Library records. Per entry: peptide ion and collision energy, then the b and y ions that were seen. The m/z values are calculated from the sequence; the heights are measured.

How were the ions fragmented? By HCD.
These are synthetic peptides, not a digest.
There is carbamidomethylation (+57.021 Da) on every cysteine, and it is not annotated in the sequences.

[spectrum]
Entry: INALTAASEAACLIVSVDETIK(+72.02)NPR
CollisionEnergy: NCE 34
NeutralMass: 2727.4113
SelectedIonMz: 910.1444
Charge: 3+
mass=1442.785;height=21 (y12)
mass=1329.701;height=69 (y11)
mass=1230.632;height=100 (y10)
mass=1172.109;height=30 (b22++)
mass=1143.600;height=30 (y9)
mass=1073.046;height=91 (y19++)
mass=1044.532;height=91 (y8)
mass=1013.526;height=12 (b11)
mass=942.489;height=12 (b10)
mass=929.505;height=55 (y7)
mass=871.452;height=8 (b9)
mass=800.462;height=39 (y6)
mass=699.415;height=32 (y5)
mass=655.377;height=12 (b7)
mass=586.331;height=50 (y4)
mass=584.340;height=7 (b6)
mass=386.215;height=66 (y3)
mass=299.171;height=66 (b3)
mass=272.172;height=69 (y2)
mass=228.134;height=50 (b2)
mass=175.119;height=62 (y1)

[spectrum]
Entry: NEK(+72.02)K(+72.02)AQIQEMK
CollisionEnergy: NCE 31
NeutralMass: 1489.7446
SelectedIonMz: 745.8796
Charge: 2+
mass=1247.666;height=25 (y9)
mass=1047.550;height=64 (y8)
mass=956.505;height=1 (b7)
mass=847.434;height=100 (y7)
mass=843.421;height=4 (b6)
mass=776.397;height=23 (y6)
mass=715.362;height=13 (b5)
mass=648.339;height=29 (y5)
mass=644.325;height=16 (b4)
mass=624.337;height=13 (y9++)
mass=542.785;height=1 (b8++)
mass=535.254;height=34 (y4)
mass=478.756;height=4 (b7++)
mass=444.209;height=81 (b3)
mass=424.221;height=1 (y7++)
mass=407.196;height=25 (y3)
mass=278.153;height=37 (y2)
mass=244.093;height=17 (b2)
mass=147.113;height=26 (y1)

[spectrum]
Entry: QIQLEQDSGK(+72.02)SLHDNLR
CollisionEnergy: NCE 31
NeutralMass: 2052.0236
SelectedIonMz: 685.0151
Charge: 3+
mass=1313.644;height=9 (y11)
mass=1198.617;height=5 (y10)
mass=1111.585;height=6 (y9)
mass=1054.564;height=16 (y8)
mass=999.474;height=8 (b9)
mass=939.963;height=6 (b16++)
mass=906.448;height=8 (y15++)
mass=854.448;height=60 (y7)
mass=842.418;height=29 (y14++)
mass=826.400;height=2 (b14++)
mass=785.876;height=33 (y13++)
mass=767.416;height=55 (y6)
mass=721.355;height=44 (y12++)
mass=700.357;height=9 (b12++)
mass=657.326;height=54 (y11++)
mass=654.332;height=100 (y5)
mass=599.812;height=59 (y10++)
mass=556.296;height=23 (y9++)
mass=527.786;height=8 (y8++)
mass=517.273;height=36 (y4)
mass=483.293;height=1 (b4)
mass=427.728;height=33 (y7++)
mass=402.246;height=60 (y3)
mass=384.212;height=24 (y6++)
mass=370.208;height=26 (b3)
mass=327.670;height=10 (y5++)
mass=288.203;height=16 (y2)
mass=242.150;height=54 (b2)
mass=175.119;height=59 (y1)

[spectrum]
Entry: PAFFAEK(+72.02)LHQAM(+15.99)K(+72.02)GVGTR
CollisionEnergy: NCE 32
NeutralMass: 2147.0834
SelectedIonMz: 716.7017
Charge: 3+
mass=1685.864;height=1 (y14)
mass=1614.827;height=1 (y13)
mass=1285.668;height=1 (y11)
mass=1241.631;height=1 (b10)
mass=1172.584;height=10 (y10)
mass=1035.525;height=8 (y9)
mass=1026.023;height=16 (y17++)
mass=990.504;height=22 (y16++)
mass=987.493;height=4 (b17++)
mass=976.514;height=1 (b8)
mass=916.970;height=28 (y15++)
mass=908.459;height=13 (b15++)
mass=907.467;height=12 (y8)
mass=863.430;height=8 (b7)
mass=843.436;height=33 (y14++)
mass=836.429;height=9 (y7)
mass=807.917;height=6 (y13++)
mass=743.396;height=4 (y12++)
mass=689.394;height=3 (y6)
mass=663.314;height=4 (b6)
mass=643.338;height=5 (y11++)
mass=621.319;height=1 (b10++)
mass=586.796;height=12 (y10++)
mass=557.290;height=4 (b9++)
mass=534.271;height=7 (b5)
mass=489.278;height=10 (y5)
mass=454.237;height=2 (y8++)
mass=432.257;height=3 (y4)
mass=418.718;height=1 (y7++)
mass=333.188;height=16 (y3)
mass=316.166;height=38 (b3)
mass=276.167;height=1 (y2)
mass=175.119;height=17 (y1)
mass=169.097;height=100 (b2)

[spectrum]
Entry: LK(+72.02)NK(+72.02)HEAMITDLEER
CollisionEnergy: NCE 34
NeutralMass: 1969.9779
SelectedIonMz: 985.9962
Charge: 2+
mass=1657.785;height=18 (y13)
mass=1543.742;height=13 (y12)
mass=1425.704;height=8 (b11)
mass=1343.626;height=98 (y11)
mass=1209.630;height=10 (b9)
mass=1206.567;height=100 (y10)
mass=1096.546;height=20 (b8)
mass=1077.525;height=92 (y9)
mass=1006.487;height=45 (y8)
mass=965.505;height=22 (b7)
mass=929.454;height=15 (y14++)
mass=894.468;height=31 (b6)
mass=875.447;height=32 (y7)
mass=829.396;height=14 (y13++)
mass=772.375;height=10 (y12++)
mass=765.425;height=21 (b5)
mass=762.363;height=42 (y6)
mass=672.317;height=15 (y11++)
mass=661.315;height=10 (y5)
mass=628.366;height=27 (b4)
mass=546.288;height=91 (y4)
mass=433.204;height=8 (y3)
mass=428.250;height=32 (b3)
mass=314.207;height=54 (b2)
mass=304.162;height=52 (y2)
mass=175.119;height=50 (y1)

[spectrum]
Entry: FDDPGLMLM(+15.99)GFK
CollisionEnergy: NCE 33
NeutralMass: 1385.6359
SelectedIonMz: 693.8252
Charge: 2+
mass=1239.575;height=11 (y11)
mass=1124.548;height=17 (y10)
mass=1009.521;height=100 (y9)
mass=912.468;height=82 (y8)
mass=855.447;height=30 (y7)
mass=742.363;height=75 (y6)
mass=645.288;height=5 (b6)
mass=611.322;height=40 (y5)
mass=532.204;height=6 (b5)
mass=505.264;height=85 (y9++)
mass=498.238;height=30 (y4)
mass=378.130;height=59 (b3)
mass=351.203;height=31 (y3)
mass=294.181;height=7 (y2)
mass=263.103;height=80 (b2)
mass=147.113;height=28 (y1)

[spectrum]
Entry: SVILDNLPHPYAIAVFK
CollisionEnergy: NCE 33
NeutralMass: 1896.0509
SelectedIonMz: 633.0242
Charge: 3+
mass=1484.790;height=3 (y13)
mass=1320.695;height=4 (b12)
mass=1142.636;height=97 (y10)
mass=1045.583;height=12 (y9)
mass=908.524;height=99 (y8)
mass=855.983;height=20 (y15++)
mass=811.471;height=7 (y7)
mass=799.440;height=50 (y14++)
mass=742.898;height=43 (y13++)
mass=685.385;height=22 (y12++)
mass=648.408;height=6 (y6)
mass=571.821;height=39 (y10++)
mass=523.295;height=12 (y9++)
mass=464.287;height=17 (y4)
mass=454.766;height=7 (y8++)
mass=393.250;height=8 (y3)
mass=300.192;height=32 (b3)
mass=294.181;height=70 (y2)
mass=197.128;height=5 (y3++)
mass=187.108;height=100 (b2)
mass=147.113;height=33 (y1)

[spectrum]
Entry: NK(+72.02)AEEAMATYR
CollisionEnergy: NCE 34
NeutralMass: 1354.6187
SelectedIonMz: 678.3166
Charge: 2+
mass=1041.467;height=100 (y9)
mass=970.430;height=58 (y8)
mass=841.387;height=25 (y7)
mass=712.345;height=21 (y6)
mass=641.308;height=11 (y5)
mass=510.267;height=10 (y4)
mass=439.230;height=5 (y3)
mass=386.203;height=13 (b3)
mass=338.182;height=6 (y2)
mass=321.157;height=4 (y5++)
mass=315.166;height=65 (b2)
mass=175.119;height=67 (y1)

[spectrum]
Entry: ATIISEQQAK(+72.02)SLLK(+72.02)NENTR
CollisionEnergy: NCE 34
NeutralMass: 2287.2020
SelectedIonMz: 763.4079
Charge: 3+
mass=1417.765;height=14 (y11)
mass=1346.727;height=25 (y10)
mass=1146.611;height=76 (y9)
mass=1059.579;height=31 (y8)
mass=946.495;height=90 (y7)
mass=942.489;height=18 (b9)
mass=871.452;height=8 (b8)
mass=833.411;height=100 (y6)
mass=828.464;height=9 (b14++)
mass=633.295;height=78 (y5)
mass=519.252;height=18 (y4)
mass=486.292;height=6 (b5)
mass=473.751;height=5 (y7++)
mass=417.209;height=7 (y6++)
mass=399.260;height=10 (b4)
mass=390.210;height=15 (y3)
mass=286.176;height=19 (b3)
mass=276.167;height=9 (y2)
mass=175.119;height=31 (y1)
mass=173.092;height=10 (b2)

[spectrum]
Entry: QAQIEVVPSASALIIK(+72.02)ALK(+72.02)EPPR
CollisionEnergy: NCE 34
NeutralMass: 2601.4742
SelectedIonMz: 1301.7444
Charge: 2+
mass=1934.132;height=13 (y17)
mass=1835.064;height=100 (y16)
mass=1738.011;height=4 (y15)
mass=1650.979;height=4 (y14)
mass=1579.942;height=11 (y13)
mass=1492.910;height=5 (y12)
mass=1421.873;height=5 (y11)
mass=1308.789;height=11 (y10)
mass=1195.704;height=19 (y9)
mass=1082.620;height=16 (y8)
mass=882.504;height=16 (y7)
mass=811.467;height=9 (y6)
mass=768.425;height=10 (b7)
mass=698.383;height=8 (y5)
mass=669.357;height=31 (b6)
mass=570.288;height=30 (b5)
mass=498.267;height=10 (y4)
mass=441.246;height=20 (b4)
mass=369.224;height=90 (y3)
mass=328.162;height=83 (b3)
mass=272.172;height=3 (y2)
mass=200.103;height=35 (b2)
mass=175.119;height=16 (y1)